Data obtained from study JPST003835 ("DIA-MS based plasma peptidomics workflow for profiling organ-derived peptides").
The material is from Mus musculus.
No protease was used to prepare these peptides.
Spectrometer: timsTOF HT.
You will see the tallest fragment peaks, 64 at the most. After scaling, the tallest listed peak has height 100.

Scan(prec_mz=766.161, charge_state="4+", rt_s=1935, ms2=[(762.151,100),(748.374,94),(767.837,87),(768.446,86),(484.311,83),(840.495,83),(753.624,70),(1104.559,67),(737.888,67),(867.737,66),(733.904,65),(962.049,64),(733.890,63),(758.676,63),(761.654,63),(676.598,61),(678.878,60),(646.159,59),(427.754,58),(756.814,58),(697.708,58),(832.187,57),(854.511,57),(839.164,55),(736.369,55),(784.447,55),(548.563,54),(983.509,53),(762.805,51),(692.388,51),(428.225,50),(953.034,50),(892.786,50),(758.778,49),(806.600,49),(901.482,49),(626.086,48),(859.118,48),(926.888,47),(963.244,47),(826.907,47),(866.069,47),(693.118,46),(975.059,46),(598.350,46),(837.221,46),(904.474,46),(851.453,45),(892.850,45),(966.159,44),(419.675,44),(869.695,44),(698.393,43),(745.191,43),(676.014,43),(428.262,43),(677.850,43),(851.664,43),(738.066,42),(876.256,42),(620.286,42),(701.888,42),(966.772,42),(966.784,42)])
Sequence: YNRWYQDLDKIDQKDLIHKVKTEL
Estimated confidence: 90%
Competing matches: none found
Modifications: none | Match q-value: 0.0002 | Protein match: Prenylcysteine oxidase 1-like (Pcyox1l, Q8C7K6) | Measured neutral mass: 3060.615 Da
Fragment matches:
| m/z | ion |
|---|---|
| 427.75 | y7(2+) |
| 598.35 | y10(2+) |
| 620.29 | b4 |
| 748.37 | b11(2+) |
| 761.65 | precursor-18(4+) |
| 840.50 | y14(2+) |
| 854.51 | y7 |
| 953.03 | y16-18(2+) |
| 962.05 | y16(2+) |
| 1104.56 | b17(2+) |